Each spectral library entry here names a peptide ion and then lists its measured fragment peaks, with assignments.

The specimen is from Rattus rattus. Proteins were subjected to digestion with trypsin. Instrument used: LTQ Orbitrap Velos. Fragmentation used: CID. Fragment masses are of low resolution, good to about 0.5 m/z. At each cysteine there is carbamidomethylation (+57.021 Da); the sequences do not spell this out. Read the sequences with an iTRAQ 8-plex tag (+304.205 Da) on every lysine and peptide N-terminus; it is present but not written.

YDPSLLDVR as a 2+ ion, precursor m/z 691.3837
pk 257.24 2 y2-NH3+
pk 274.30 43 y2+
pk 275.32 5
pk 305.41 1
pk 376.39 2
pk 440.40 3 a1+
pk 451.48 2
pk 468.37 11 b1+
pk 469.38 1 b1+ iso1
pk 508.41 1
pk 564.47 5
pk 565.55 1
pk 582.39 6
pk 583.39 94 b2+
pk 584.36 15 b2+ iso1
pk 637.28 1
pk 699.58 1
pk 754.71 5
pk 755.70 3
pk 767.55 1
pk 781.59 3 y7-H2O+
pk 782.60 2
pk 797.54 2
pk 798.60 1
pk 799.58 100 y7+
pk 800.53 37 y7+ iso1
pk 801.52 2
pk 880.53 2 b5+
pk 884.09 1
pk 885.15 1
pk 896.43 1
pk 897.64 1
pk 914.58 8 y8+
pk 915.59 3 y8+ iso1
pk 927.21 1
pk 993.69 2 b6+
pk 1077.64 15
pk 1078.65 8
pk 1107.62 3
pk 1108.64 46 b7+
pk 1109.61 23 b7+ iso1
pk 1110.59 1
pk 1162.62 1
pk 1163.62 2
pk 1164.64 1
pk 1235.63 1
pk 1237.66 1
Chance of being right: 99%

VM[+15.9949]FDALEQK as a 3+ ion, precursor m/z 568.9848
pk 201.20 9
pk 203.21 4
pk 219.24 9
pk 221.33 4
pk 240.17 6
pk 243.19 7
pk 258.21 5
pk 281.36 9
pk 290.36 12 y2++
pk 305.35 6
pk 334.20 5
pk 346.03 12
pk 354.91 8 y3++
pk 404.40 24 b1+
pk 405.37 3 b1+ iso1
pk 407.29 11 b4++
pk 411.36 6 y4++
pk 442.91 38 b5++
pk 450.43 5
pk 451.40 100 y1+
pk 452.38 13 y1+ iso1
pk 461.41 6
pk 476.45 14
pk 487.37 7
pk 490.28 4
pk 499.44 42 b6++
pk 522.45 6
pk 544.41 5
pk 578.47 4
pk 579.44 62 y2+
pk 580.43 15 y2+ iso1
pk 618.53 3
pk 628.50 6
pk 637.51 5
pk 673.47 6
pk 690.51 11 y3-H2O+
pk 691.53 9
pk 698.47 6 b3+
pk 701.13 31
pk 702.00 4
pk 707.54 3
pk 708.50 50 y3+
pk 709.49 12 y3+ iso1
pk 723.45 5
pk 724.42 3
pk 727.69 3
pk 735.17 3
pk 742.16 7
pk 743.22 15
pk 744.17 28
pk 745.01 5
pk 813.51 17 b4+
pk 814.54 5 b4+ iso1
pk 821.58 6 y4+
pk 822.52 4 y4+ iso1
pk 883.51 4
pk 884.54 99 b5+
pk 885.54 32 b5+ iso1
pk 886.52 7
pk 997.59 32 b6+
pk 998.56 15 b6+ iso1
pk 999.58 4
pk 1126.64 10 b7+
pk 1127.61 5 b7+ iso1
Chance of being right: 99%

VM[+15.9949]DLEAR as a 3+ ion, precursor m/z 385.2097
pk 142.17 2
pk 143.13 3
pk 153.11 6
pk 158.06 4
pk 175.13 6 y1+
pk 186.12 3
pk 188.16 3
pk 190.15 2
pk 199.15 2
pk 201.16 2
pk 202.40 6
pk 219.26 2
pk 244.32 8
pk 246.20 32 y2+
pk 247.15 2
pk 263.11 10
pk 273.14 4
pk 276.19 65 b2++
pk 294.35 2
pk 296.71 2
pk 297.34 2
pk 302.19 4 y5++
pk 304.42 3
pk 305.28 13
pk 312.36 3
pk 318.57 2
pk 319.43 4
pk 320.99 3
pk 321.89 2
pk 323.03 3
pk 325.16 5
pk 333.62 22 b3++
pk 334.64 3
pk 339.23 4
pk 340.24 7
pk 341.03 4
pk 342.05 2
pk 343.70 21
pk 344.33 4
pk 349.15 3
pk 350.01 3
pk 357.29 13 y3-H2O+
pk 358.21 10
pk 362.25 2
pk 375.36 3
pk 390.44 6
pk 403.30 8
pk 404.32 100 b1+
pk 405.45 7 b1+ iso1
pk 425.30 7
pk 445.78 3
pk 448.21 2
pk 454.61 4
pk 488.39 21 y4+
pk 489.54 2 y4+ iso1
pk 505.18 2
pk 551.37 6 b2+
pk 603.36 59 y5+
pk 604.37 7 y5+ iso1
pk 665.37 2
pk 666.39 32 b3+
pk 667.43 3 b3+ iso1
pk 732.55 4
pk 750.40 18 y6+
Chance of being right: 99%

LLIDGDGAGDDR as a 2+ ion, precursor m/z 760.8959
pk 212.09 3
pk 219.21 5
pk 221.29 3
pk 228.09 3
pk 230.12 3
pk 245.15 3
pk 255.31 3
pk 266.26 3
pk 283.27 5
pk 287.45 3
pk 290.16 55 y2+
pk 291.26 3
pk 304.27 6
pk 312.16 2
pk 345.56 3
pk 390.45 14 a1+
pk 417.35 5
pk 418.34 55 b1+
pk 419.54 4 b1+ iso1
pk 451.22 2
pk 503.45 9 a2+
pk 512.22 2
pk 530.53 4
pk 531.43 41 b2+
pk 532.45 5 b2+ iso1
pk 533.25 5 y5+
pk 542.30 3
pk 555.33 2
pk 573.34 3 y6-NH3+
pk 590.28 100 y6+
pk 591.29 7 y6+ iso1
pk 624.46 2
pk 644.46 16 b3+
pk 645.65 5 b3+ iso1
pk 646.57 3
pk 647.56 4
pk 683.37 3
pk 734.11 2
pk 763.40 5
pk 794.64 2
pk 830.44 2
pk 877.37 6 y9+
pk 878.36 3 y9+ iso1
pk 931.63 34 b6+
pk 932.72 16 b6+ iso1
pk 972.87 3
pk 989.61 3
pk 990.63 14 y10+
pk 991.61 6 y10+ iso1
pk 1103.61 18 y11+
pk 1104.63 11 y11+ iso1
pk 1216.67 27
pk 1217.67 18
pk 1231.00 3
pk 1231.85 20 b10+
pk 1232.78 19 b10+ iso1
pk 1300.78 2
pk 1301.83 3
pk 1302.73 4
pk 1339.88 2
pk 1346.95 5
pk 1347.80 4
pk 1376.80 2
pk 1381.89 3
Chance of being right: 99%